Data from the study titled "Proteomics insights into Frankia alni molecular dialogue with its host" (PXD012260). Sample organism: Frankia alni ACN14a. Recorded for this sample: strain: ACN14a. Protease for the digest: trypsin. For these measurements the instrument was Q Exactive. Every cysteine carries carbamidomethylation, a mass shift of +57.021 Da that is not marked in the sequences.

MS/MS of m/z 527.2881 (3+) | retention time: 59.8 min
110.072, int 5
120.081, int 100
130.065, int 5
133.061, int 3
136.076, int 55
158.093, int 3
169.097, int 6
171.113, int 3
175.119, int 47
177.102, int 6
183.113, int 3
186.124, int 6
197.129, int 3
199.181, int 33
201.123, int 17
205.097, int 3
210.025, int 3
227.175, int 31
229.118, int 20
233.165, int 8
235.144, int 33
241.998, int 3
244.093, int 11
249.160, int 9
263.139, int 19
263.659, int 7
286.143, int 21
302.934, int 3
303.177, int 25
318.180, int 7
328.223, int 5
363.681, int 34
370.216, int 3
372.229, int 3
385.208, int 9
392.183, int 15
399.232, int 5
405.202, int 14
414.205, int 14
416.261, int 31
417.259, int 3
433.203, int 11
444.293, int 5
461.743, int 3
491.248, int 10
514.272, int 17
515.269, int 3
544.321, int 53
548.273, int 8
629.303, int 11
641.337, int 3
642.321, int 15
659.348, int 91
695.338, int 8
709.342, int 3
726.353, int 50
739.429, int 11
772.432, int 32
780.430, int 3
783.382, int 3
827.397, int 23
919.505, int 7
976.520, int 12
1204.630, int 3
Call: VYIDLGFLDQLQR
ID confidence: 99%
Chemical formula: C73H114N18O21; Monoisotopic mass: 1578.8406 Da; Intensity explained: 64%; Bonds covered: 11 of 12; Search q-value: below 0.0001; Source protein: Metalloprotease (FRAAL5601, Q0RE77); Residues: 149-161; Species: Frankia alni; Residues the ladder does not order: V1-Y2
Assignments: y1 (175.119) | y2 (303.177) | y3 (416.261) | y4 (544.321) | y5 (659.348) | y6 (772.432) | y7 (919.505) | y8 (976.520) | y10 (1204.630) | b2 (263.139) | b4 (491.248) | y1-NH3 (158.093) | y3-NH3 (399.232) | y5-H2O (641.337) | y5-NH3 (642.321) | a2 (235.144) | internal LG (171.113) | internal GF-CO (177.102) | internal ID-CO (201.123) | internal GF (205.097) | internal ID (229.118) | internal DQ (244.093) | internal DLG (286.143) | internal LGF (318.180) | internal YID (392.183) | Imm-F (120.081) | Imm-Y (136.076)